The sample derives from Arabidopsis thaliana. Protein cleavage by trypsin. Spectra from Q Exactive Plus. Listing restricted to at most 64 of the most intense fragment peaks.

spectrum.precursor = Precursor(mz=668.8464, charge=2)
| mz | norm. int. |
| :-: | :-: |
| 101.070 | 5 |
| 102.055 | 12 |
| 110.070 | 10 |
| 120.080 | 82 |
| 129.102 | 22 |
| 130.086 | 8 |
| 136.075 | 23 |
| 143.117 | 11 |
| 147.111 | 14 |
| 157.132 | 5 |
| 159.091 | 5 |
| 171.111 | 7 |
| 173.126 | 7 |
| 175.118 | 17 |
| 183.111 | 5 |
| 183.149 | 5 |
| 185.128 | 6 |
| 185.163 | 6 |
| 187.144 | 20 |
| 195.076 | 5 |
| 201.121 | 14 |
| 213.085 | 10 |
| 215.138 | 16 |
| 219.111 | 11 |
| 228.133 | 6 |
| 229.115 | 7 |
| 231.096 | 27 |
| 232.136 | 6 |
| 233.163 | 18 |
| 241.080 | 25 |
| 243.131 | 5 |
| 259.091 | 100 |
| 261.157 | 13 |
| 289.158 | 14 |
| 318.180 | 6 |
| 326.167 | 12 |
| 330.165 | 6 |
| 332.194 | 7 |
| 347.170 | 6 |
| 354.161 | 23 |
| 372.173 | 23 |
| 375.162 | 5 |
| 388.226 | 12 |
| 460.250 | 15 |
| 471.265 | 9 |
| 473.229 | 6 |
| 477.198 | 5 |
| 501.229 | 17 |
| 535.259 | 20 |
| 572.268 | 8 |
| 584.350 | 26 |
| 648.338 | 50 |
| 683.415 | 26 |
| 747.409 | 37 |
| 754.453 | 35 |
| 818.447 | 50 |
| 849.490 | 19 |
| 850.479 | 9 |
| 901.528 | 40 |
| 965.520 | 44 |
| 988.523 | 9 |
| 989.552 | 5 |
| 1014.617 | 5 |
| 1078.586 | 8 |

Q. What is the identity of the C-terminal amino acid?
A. It is arginine (R).

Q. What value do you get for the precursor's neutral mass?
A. A neutral mass of 1335.678 Da follows from (m/z − 1.00728) × 2.

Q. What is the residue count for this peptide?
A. Residues: 12.

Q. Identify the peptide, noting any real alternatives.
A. EEIFAVIM[Oxidation]VGGR - strong

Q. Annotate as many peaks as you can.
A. 259.09 (b(2)) | 120.08 (imm. F) | 648.34 (y(6)) | 818.45 (y(8)) | 965.52 (y(9)) | 747.41 (y(7)) | 754.45 (y(8)-CH4SO) | 231.10 (a(2)) | 683.42 (y(7)-CH4SO) | 241.08 (b(2)-H2O) | 372.17 (b(3)) | 354.16 (b(3)-H2O) | 535.26 (y(5)) | 233.16 (int(IF-CO)) | 175.12 (y(1)) | 501.23 (b(4)-H2O) | 215.14 (int(EI-CO)) | 289.16 (y(3)) | 261.16 (int(IF)) | 388.23 (y(4)) | 102.06 (a(1)) | 143.12 (int(AV-CO)) | 219.11 (int(FA)) | 471.27 (y(5)-CH4SO) | 1078.59 (y(10)) | 572.27 (b(5)-H2O) | 332.19 (int(IFA)) | 171.11 (int(AV)) | 232.14 (y(2)) | 243.13 (int(EI))